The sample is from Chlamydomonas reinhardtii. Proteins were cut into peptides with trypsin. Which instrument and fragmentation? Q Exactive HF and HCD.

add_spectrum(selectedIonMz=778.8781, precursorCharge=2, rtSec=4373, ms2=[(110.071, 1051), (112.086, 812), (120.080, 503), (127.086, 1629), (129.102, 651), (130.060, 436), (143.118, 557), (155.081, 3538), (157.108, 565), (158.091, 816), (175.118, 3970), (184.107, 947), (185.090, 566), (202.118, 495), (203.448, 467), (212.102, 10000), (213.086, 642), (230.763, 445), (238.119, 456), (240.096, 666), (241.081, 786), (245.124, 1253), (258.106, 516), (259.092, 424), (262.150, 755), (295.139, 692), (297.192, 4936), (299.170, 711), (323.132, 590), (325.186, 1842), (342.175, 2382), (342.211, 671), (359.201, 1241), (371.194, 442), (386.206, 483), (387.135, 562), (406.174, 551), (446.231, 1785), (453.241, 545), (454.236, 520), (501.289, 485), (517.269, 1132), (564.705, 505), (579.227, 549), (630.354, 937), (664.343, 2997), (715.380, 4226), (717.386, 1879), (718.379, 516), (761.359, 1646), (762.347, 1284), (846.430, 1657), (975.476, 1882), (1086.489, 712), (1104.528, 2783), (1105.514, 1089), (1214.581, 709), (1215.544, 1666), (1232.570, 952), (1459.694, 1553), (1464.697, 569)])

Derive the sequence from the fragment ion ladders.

Since the precursor at m/z 778.8781 has charge 2+, its neutral mass is 1555.742 Da.

Series: y; read from: C-terminus; start: water plus a proton (19.018):
y1 175.118: +156.100 = R
y2 262.150: +87.032 = S
y3 359.201: +97.051 = P
y4 446.231: +87.030 = S
y5 517.269: +71.038 = A
y6 630.354: +113.085 = L/I
y7 717.386: +87.032 = S
y8 846.430: +129.044 = E
y9 975.476: +129.046 = E
y11 1232.570: +257.094 = possibly C(+57.02) + P, or E + Q
y? 1459.694: +227.124 = possibly A + R, or L/I + N, or Q + V
Between the last y ion and the whole peptide (MH+): 97.05 = P

b series | from N-terminus | start H+ (1.007):
b2 155.081: +154.074 = possibly G + P
b3 212.102: +57.021 = G
b4 325.186: +113.084 = L/I
b5 453.241: +128.055 = Q

From b 155.081, y 1459.694 and the neutral mass: 57.02 = G
From b 453.241, y 975.476 and the neutral mass: 129.04 = E

Peptide: PGGLQEEESLASPSR | calculated mass: 1555.748 Da. Caveat: nothing in these steps tells L from I.

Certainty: 99%
Matched peaks: 112.086 Imm-R-NH3, 127.086 a2, 155.081 b2, 157.108 y1-H2O, 158.091 y1-NH3, 175.118 y1, 184.107 a3, 185.090 SP internal, 212.102 b3, 240.096 QE-H2O internal, 241.081 EE-H2O internal, 245.124 y2-NH3, 258.106 QE internal, 259.092 EE internal, 262.150 y2, 297.192 a4, 299.170 GLQ internal, 325.186 b4, 342.175 y3-NH3, 359.201 y3, 371.194 LQE internal, 446.231 y4, 453.241 b5, 517.269 y5, 630.354 y6, 717.386 y7, 846.430 y8, 975.476 y9, 1215.544 y11-NH3, 1232.570 y11, 1459.694 y14